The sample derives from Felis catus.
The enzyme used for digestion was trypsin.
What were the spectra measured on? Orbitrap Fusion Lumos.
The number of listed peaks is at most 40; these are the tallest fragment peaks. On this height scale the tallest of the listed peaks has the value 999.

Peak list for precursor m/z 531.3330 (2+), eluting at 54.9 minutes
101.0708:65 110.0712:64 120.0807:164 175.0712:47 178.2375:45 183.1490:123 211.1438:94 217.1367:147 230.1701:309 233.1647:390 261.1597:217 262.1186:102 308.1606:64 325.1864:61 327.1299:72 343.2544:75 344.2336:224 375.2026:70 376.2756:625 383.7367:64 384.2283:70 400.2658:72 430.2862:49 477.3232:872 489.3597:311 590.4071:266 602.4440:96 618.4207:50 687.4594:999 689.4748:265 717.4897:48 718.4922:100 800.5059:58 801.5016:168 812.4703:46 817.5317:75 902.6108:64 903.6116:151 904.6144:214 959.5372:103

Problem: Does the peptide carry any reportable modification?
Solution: Yes, as follows: a TMT 6/10/11-plex tag on K7.

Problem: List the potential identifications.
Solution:
1. MLQSLIK(tmt) [firm, 99%]

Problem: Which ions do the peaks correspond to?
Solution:
101.0708 → immonium Q
217.1367 → a2
230.1701 → whole tag
376.2756 → y1
400.2658 → y5-H2O^2
489.3597 → y2
602.4440 → y3
689.4748 → y4
800.5059 → y5-NH3
817.5317 → y5

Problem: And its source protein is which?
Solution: ATP synthase membrane subunit 6.8PL (ATP5MJ, A0ABI7X8G5), residues 21 to 27.

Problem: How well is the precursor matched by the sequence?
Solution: Calculated m/z 531.3331 implies an error of -0.3 ppm.